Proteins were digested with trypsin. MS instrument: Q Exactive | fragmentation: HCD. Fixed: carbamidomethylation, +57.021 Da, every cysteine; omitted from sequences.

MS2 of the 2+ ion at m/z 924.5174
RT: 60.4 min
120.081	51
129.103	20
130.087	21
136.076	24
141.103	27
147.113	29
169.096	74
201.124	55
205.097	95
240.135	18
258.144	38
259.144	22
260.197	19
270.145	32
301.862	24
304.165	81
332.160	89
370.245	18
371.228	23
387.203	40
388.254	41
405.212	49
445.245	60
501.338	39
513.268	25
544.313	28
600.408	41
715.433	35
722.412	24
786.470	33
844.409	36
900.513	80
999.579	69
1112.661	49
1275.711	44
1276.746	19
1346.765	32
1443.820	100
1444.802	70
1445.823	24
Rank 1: FGVTPAYLVNADVIQIK, probability 99%
Modified residues: none
Formula: C87H138N20O24
Mass error: +0.5 ppm
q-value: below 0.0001
Observed mass: 1847.020 Da
Residues whose order the peaks leave open: F1-G2, A6-Y7
Fragment assignments:
120.081	51 imm F
129.103	20 y1-H2O
130.087	21 y1-NH3
136.076	24 imm Y
141.103	27 internal-PA-CO
147.113	29 y1
169.096	74 internal-PA
201.124	55 internal-VT
205.097	95 b2
240.135	18 internal-GVT-H2O
258.144	38 internal-GVT
259.144	22 ?
260.197	19 y2
270.145	32 internal-TPA
301.862	24 ?
304.165	81 b3
332.160	89 internal-PAY
370.245	18 y3-H2O
371.228	23 y3-NH3
387.203	40 b4-H2O
388.254	41 y3
405.212	49 b4
445.245	60 internal-PAYL
501.338	39 y4
513.268	25 ?
544.313	28 internal-PAYLV
600.408	41 y5
715.433	35 y6
722.412	24 y13(2+)
786.470	33 y7
844.409	36 ?
900.513	80 y8
999.579	69 y9
1112.661	49 y10
1275.711	44 ?
1276.746	19 ?
1346.765	32 y12
1443.820	100 y13
1444.802	70 ?
1445.823	24 ?